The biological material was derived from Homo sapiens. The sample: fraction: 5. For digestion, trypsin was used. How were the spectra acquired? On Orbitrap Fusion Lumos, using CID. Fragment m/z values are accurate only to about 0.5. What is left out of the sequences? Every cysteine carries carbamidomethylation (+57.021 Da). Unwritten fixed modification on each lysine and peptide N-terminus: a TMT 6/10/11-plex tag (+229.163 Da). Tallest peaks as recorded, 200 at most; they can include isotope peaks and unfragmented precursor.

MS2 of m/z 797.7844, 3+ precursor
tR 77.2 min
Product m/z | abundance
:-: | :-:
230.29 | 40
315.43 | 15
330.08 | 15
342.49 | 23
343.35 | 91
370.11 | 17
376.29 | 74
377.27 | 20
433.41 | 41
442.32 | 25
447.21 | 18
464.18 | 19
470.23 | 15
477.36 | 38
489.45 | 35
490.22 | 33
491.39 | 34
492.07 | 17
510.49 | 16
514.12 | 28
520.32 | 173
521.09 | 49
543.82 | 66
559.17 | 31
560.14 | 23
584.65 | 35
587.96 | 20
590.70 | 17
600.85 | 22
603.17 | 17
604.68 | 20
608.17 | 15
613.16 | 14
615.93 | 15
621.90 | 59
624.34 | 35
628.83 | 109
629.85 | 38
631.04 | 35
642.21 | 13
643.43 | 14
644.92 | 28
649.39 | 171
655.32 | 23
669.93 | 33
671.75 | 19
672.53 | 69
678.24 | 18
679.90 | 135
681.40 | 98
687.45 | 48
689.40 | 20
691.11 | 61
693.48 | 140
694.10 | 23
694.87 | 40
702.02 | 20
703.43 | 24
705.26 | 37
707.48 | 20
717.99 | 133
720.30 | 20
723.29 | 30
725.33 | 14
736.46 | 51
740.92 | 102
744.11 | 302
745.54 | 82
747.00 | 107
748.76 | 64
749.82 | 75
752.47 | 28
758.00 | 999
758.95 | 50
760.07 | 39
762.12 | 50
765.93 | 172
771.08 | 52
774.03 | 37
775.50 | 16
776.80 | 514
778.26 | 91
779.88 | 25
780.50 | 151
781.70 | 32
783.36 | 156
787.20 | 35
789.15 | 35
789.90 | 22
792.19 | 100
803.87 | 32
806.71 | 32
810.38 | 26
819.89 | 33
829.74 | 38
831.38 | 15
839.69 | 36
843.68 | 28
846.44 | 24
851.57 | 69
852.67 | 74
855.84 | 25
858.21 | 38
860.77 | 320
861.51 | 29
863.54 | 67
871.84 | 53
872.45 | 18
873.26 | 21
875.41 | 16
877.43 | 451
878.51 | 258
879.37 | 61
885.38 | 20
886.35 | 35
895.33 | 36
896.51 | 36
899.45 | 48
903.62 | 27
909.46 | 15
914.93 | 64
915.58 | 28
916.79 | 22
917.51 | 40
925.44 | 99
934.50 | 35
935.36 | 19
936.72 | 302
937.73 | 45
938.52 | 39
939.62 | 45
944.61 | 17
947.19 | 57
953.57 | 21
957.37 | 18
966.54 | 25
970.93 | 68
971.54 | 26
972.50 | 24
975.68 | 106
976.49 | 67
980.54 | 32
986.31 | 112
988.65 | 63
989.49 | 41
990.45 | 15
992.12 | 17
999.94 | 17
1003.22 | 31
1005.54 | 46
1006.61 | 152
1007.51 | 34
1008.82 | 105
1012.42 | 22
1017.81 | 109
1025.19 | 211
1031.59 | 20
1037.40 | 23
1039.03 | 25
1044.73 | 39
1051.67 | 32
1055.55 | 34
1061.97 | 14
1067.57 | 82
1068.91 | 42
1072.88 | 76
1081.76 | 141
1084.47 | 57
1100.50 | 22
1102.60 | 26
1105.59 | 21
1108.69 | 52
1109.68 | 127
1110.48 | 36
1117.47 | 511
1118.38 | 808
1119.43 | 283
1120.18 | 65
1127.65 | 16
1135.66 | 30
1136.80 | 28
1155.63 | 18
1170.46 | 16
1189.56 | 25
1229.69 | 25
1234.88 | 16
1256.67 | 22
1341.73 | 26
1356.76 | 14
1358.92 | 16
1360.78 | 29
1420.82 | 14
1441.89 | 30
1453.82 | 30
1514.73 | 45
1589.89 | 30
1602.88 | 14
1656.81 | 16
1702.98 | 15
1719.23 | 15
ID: LVTENLKEEPMESGK
Chance of being right: 0.99
Also possible: -
Elemental formula: C96[13C]12H182N21[15N]3O33S
Calculated monoisotopic mass: 2390.3335 Da
Precursor mass error: -0.9 ppm
Cleavages seen: 12 of 14
Marked peaks: y1 at 376.29 | y3 at 520.32 | y4 at 649.39 | y5 at 780.50 | y6 at 877.43 | y7 at 1006.61 | y8 at 1135.66 | y9^2+ at 747.00 | y11^2+ at 860.77 | y12^2+ at 925.44 | y13^2+ at 975.68 | y14^2+ at 1025.19 | b1 at 343.35 | b2 at 442.32 | b7^2+ at 628.83 | b8^2+ at 693.48 | b9^2+ at 758.00 | b12^2+ at 936.72 | b14^2+ at 1008.82 | prec-H2O^3+ at 792.19 | y1 13C at 377.27 | y6 13C at 878.51 | y7 13C at 1007.51